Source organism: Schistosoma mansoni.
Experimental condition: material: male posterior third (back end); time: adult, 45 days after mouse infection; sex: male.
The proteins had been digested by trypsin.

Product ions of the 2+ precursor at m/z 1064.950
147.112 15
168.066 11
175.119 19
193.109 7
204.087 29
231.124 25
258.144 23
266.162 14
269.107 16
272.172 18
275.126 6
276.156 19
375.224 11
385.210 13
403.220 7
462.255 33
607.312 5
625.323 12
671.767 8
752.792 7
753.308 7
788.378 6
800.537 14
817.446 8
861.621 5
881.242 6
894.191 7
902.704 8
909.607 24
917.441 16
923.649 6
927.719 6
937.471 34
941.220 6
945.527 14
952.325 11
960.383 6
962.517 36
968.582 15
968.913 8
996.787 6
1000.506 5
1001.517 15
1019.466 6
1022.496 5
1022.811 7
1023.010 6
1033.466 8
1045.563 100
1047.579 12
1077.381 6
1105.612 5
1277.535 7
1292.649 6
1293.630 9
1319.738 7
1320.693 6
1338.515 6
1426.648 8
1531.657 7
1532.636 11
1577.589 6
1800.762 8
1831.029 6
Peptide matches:
1. KHHMM(+15.99)GETDEEYYSVEK (tentative)
2. KHHM(+15.99)MGETDEEYYSVEK (tentative)
These differ only in where the modification sits.
What each peak is, assuming the first: 147.112 y_1, 258.144 y_2-H2O, 266.162 b_2, 276.156 y_2, 375.224 y_3, 385.210 b_3-H2O, 403.220 b_3, 462.255 y_4, 607.312 y_5-H2O, 625.323 y_5, 752.792 b_12(2+), 788.378 y_6